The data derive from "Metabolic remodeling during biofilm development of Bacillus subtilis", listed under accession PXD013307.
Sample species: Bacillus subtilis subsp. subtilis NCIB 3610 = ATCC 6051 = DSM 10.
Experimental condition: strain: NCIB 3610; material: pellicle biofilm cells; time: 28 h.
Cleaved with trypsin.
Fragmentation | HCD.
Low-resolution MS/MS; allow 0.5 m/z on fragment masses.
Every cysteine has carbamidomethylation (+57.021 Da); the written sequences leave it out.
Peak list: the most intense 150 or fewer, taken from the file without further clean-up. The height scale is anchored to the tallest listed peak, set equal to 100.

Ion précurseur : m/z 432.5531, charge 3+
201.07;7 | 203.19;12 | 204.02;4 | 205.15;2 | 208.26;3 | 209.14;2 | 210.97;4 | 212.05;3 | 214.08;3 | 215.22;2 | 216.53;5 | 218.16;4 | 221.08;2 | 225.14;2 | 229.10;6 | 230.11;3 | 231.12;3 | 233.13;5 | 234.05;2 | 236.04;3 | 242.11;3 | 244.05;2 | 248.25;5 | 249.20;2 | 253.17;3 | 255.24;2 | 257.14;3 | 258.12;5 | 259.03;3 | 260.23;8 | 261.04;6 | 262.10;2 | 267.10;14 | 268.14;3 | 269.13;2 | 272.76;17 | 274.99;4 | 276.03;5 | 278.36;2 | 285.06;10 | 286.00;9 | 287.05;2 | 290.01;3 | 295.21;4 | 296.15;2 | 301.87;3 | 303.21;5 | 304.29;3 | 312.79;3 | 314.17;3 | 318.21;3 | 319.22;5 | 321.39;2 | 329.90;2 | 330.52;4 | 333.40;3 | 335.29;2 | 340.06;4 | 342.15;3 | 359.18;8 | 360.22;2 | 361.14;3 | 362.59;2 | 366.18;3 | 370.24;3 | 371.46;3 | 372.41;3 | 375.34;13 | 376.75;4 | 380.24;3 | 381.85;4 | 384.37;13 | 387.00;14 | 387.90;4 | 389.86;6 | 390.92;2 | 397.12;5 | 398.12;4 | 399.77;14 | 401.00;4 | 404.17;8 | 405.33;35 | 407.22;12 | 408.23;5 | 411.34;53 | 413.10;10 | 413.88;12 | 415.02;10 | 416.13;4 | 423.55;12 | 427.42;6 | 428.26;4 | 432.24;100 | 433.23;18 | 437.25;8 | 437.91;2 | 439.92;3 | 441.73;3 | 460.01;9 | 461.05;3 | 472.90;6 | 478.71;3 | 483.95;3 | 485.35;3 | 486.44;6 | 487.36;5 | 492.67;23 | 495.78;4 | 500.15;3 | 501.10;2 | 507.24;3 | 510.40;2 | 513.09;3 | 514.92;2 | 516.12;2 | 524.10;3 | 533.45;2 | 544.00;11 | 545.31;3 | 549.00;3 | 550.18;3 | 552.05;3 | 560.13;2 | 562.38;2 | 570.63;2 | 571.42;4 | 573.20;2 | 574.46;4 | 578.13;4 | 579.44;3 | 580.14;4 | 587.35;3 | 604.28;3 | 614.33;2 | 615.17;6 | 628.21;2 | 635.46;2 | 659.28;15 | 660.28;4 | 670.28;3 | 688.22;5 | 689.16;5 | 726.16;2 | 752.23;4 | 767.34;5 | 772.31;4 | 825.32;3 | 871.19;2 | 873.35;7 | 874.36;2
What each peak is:
260.23  y2 +LK
407.22  y3 +F
272.76  y4^2 +H
659.28  y5 +D
387.00  y6^2 +L
873.35  y7 +T
437.25  y7^2
524.10  b4
319.22  b5^2 +L
752.23  b6 +D
267.10  a2
660.28  y5 M+1
874.36  y7 M+1
Top candidate: M[Oxidation]FQTLDHFLK (near certain, 99%)
Mods: oxidation on M1
Theoretical neutral mass: 1294.6380 Da
Matched intensity: 13%
Backbone bonds with an ion: 6 of 9
From protein: Uncharacterized protein YrdA (yrdA, O07079)
Observed mass: 1294.637 Da
Residues the ladder does not order: M1-Q3, L9-K10